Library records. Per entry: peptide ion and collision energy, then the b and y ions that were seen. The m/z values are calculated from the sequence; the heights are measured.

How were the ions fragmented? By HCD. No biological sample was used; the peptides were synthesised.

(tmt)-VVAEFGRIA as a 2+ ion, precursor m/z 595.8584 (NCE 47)
203.139:16(y2+) 329.239:96(b1+) 359.240:7(y3+) 416.262:11(y4+) 428.307:67(b2+)
494.793:8(b7++) 499.344:68(b3+) 563.330:42(y5+) 628.387:100(b4+) 692.373:9(y6+)
763.410:18(y7+) 775.455:15(b5+) 832.477:16(b6+) 862.478:21(y8+)

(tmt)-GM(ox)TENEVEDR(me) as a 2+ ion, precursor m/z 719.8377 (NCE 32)
189.135:100(y1+) 304.162:60(y2+) 532.273:13(y4+) 664.317:9(b4+) 775.358:9(y6+)
904.401:19(y7+) 907.403:17(b6+) 1005.448:13(y8+) 1006.471:10(b7+) 1135.514:20(b8+)
1250.541:25(b9+)

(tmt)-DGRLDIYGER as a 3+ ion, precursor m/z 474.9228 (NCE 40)
175.119:84(y1+) 181.095:2(y3++) 279.664:27(b3++) 304.162:2(y2+) 319.169:1(y5++)
336.206:3(b4++) 345.197:22(b1+) 361.183:26(y3+) 393.719:100(b5++) 402.219:8(b2+)
450.261:10(b6++) 511.275:1(y8++) 524.246:45(y4+) 531.793:8(b7++) 539.786:29(y9++)
558.320:2(b3+) 560.303:14(b8++) 624.825:7(b9++) 637.330:44(y5+) 671.404:2(b4+)
752.357:21(y6+) 786.431:3(b5+) 865.441:11(y7+) 899.515:1(b6+)

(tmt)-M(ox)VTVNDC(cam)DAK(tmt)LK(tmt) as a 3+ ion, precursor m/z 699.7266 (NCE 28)
376.276:31(y1+) 377.206:11(b1+) 423.812:7(y3++) 459.331:100(y4++) 476.274:4(b2+)
489.360:22(y2+) 516.845:6(y5++) 577.322:5(b3+) 596.860:55(y6++) 654.373:8(y7++)
676.390:4(b4+) 711.395:14(y8++) 760.929:26(y9++) 790.433:1(b5+) 804.910:3(b10++)
811.453:20(y10++) 846.618:6(y3+) 860.987:21(y11++) 905.460:4(b6+) 1032.682:5(y5+)
1180.518:4(b8+) 1192.712:5(y6+) 1307.739:4(y7+) 1421.782:8(y8+) 1520.851:3(y9+)
1621.898:2(y10+) 1721.897:7(b11+)

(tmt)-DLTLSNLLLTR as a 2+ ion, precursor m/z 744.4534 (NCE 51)
175.119:55(y1+) 276.167:10(y2+) 345.197:100(b1+) 389.251:7(y3+) 458.281:42(b2+)
502.335:5(y4+) 559.329:71(b3+) 615.419:2(y5+) 672.413:32(b4+) 729.462:3(y6+)
759.445:32(b5+) 816.494:3(y7+) 873.488:31(b6+) 929.578:2(y8+) 986.572:3(b7+)
1030.625:2(y9+) 1099.656:1(b8+) 1143.710:3(y10+)

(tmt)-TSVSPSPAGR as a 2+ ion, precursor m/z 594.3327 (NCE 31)
175.119:40(y1+) 331.218:34(b1+) 400.230:16(y4+) 418.250:18(b2+) 517.318:38(b3+)
584.315:33(y6+) 604.350:65(b4+) 671.347:55(y7+) 770.416:42(y8+) 788.435:100(b6+)
857.448:71(y9+) 956.525:26(b8+) 1013.547:41(b9+)

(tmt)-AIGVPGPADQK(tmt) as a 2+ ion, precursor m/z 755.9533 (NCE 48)
301.207:100(b1+) 376.276:21(y1+) 394.229:2(y5++) 414.291:42(b2+) 471.313:86(b3+)
504.334:28(y2+) 570.381:10(b4+) 619.361:6(y3+) 690.398:3(y4+) 787.451:5(y5+)
844.473:4(y6+) 941.525:7(y7+)

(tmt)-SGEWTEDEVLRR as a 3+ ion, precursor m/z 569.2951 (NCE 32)
166.114:2(y2++) 175.119:52(y1+) 222.656:3(y3++) 272.190:28(y4++) 317.202:5(b1+)
331.220:3(y2+) 336.711:100(y5++) 374.224:5(b2+) 394.225:35(y6++) 444.304:7(y3+)
458.746:5(y7++) 503.266:55(b3+) 509.270:4(y8++) 543.373:4(y4+) 602.309:20(y9++)
666.831:1(y10++) 672.415:7(y5+) 689.346:31(b4+) 695.341:7(y11++) 766.383:36(b11++)
787.442:6(y6+) 790.393:18(b5+) 916.485:3(y7+) 919.436:15(b6+) 1034.463:39(b7+)
1163.505:10(b8+) 1262.574:3(b9+) 1375.658:2(b10+)

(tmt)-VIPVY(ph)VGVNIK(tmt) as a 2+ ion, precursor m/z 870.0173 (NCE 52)
329.239:100(b1+) 376.276:22(y1+) 442.323:28(b2+) 489.360:7(y2+) 539.375:2(b3+)
603.403:5(y3+) 638.444:4(b4+) 759.493:1(y5+)

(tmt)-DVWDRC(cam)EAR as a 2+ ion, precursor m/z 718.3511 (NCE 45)
175.119:71(y1+) 246.156:67(y2+) 345.197:100(b1+) 346.169:6(y5++) 375.199:7(y3+)
444.266:39(b2+) 451.240:6(b5++) 496.722:3(y7++) 535.229:32(y4+) 546.256:11(y8++)
630.345:18(b3+) 631.295:15(b8++) 691.330:4(y5+) 745.372:42(b4+) 1190.546:3(b7+)

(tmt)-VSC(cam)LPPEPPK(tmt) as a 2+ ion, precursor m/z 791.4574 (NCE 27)
329.239:21(b1+) 376.276:18(y1+) 416.271:8(b2+) 447.268:15(y6++) 473.328:10(y2+)
570.381:100(y3+) 576.301:31(b3+) 689.385:99(b4+) 699.424:4(y4+) 786.438:8(b5+)
796.477:13(y5+) 893.529:86(y6+) 1006.613:4(y7+) 1012.534:39(b7+) 1109.586:2(b8+)
1166.644:2(y8+) 1253.676:6(y9+)

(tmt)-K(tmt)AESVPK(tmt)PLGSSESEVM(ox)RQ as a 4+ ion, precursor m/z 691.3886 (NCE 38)
147.076:18(y1+) 294.218:25(b1++) 303.178:14(y2+) 329.736:10(b2++) 394.258:72(b3++)
437.774:95(b4++) 450.213:4(y3+) 476.645:73(b7+++) 487.308:100(b5++) 508.995:4(b8+++)
535.834:7(b6++) 546.690:44(b9+++) 549.281:9(y4+) 565.697:31(b10+++) 587.428:11(b1+)
594.708:14(b11+++) 623.719:14(b12+++) 666.733:46(b13+++) 695.743:35(b14+++) 702.363:7(y17+++)
714.463:35(b7++) 738.758:78(b15+++) 765.356:9(y6+) 771.780:14(b16+++) 787.508:10(b3+)
874.540:19(b4+) 895.469:13(y14++) 973.608:31(b5+) 981.431:5(y8+) 1107.633:9(b15++)
1125.484:8(y10+) 1335.621:6(y12+)